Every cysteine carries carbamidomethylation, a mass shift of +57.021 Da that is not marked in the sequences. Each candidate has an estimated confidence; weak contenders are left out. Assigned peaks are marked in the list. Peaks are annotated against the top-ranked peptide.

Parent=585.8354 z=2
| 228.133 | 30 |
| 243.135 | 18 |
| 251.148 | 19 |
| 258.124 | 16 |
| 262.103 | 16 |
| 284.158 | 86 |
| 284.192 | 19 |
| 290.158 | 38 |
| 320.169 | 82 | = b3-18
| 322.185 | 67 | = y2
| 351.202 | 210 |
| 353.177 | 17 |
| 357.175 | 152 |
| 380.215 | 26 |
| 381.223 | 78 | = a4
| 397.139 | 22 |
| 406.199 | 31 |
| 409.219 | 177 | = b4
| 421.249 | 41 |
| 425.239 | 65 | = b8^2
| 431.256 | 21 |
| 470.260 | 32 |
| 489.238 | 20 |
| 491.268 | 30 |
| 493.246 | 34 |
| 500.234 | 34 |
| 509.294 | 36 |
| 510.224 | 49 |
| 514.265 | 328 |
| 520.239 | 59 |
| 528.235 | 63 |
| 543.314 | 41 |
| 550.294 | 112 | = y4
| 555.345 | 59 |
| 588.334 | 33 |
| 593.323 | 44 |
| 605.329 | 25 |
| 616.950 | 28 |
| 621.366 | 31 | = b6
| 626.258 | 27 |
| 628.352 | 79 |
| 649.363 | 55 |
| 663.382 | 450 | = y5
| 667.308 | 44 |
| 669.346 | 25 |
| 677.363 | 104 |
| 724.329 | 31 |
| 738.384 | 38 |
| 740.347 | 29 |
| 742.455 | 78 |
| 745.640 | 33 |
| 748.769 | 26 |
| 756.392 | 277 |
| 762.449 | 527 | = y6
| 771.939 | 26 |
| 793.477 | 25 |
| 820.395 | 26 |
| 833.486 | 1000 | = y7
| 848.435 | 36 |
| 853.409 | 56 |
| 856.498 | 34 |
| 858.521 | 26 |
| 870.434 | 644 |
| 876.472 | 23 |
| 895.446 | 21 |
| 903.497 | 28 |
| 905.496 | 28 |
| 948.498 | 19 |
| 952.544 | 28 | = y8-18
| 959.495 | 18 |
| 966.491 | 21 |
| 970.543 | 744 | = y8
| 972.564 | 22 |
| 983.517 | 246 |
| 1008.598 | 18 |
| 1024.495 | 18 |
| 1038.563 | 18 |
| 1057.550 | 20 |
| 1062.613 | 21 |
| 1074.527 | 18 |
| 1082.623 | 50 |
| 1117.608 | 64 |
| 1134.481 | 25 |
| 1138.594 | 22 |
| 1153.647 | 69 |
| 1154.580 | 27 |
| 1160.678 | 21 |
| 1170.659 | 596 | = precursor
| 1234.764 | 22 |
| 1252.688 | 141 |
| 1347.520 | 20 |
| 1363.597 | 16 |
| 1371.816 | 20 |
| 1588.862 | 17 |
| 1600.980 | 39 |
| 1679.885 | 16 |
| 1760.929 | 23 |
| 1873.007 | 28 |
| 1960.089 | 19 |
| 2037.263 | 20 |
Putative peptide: SLHAVIVEFR
Match confidence: confident, 99%
PTMs: none | Calculated monoisotopic mass: 1169.6557 Da | Matched intensity: 46% | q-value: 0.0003 | Source protein: Protein arginine N-methyltransferase 7 (Prmt7, Q922X9) | Residues: 516-525 | Cleavage: one end was not made by the enzyme

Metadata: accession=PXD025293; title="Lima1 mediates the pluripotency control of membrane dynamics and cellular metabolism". Sample: Mus musculus. Recorded for this sample: treatment: proximity-dependent biotinylation of Lima1 interactors; extract: anti-biotin antibody enrichment of biotinylated peptides. The peptides result from digestion with trypsin. Measurements were performed with timsTOF Pro as the instrument. The software merged each recognised isotope cluster into one peak at charge 1.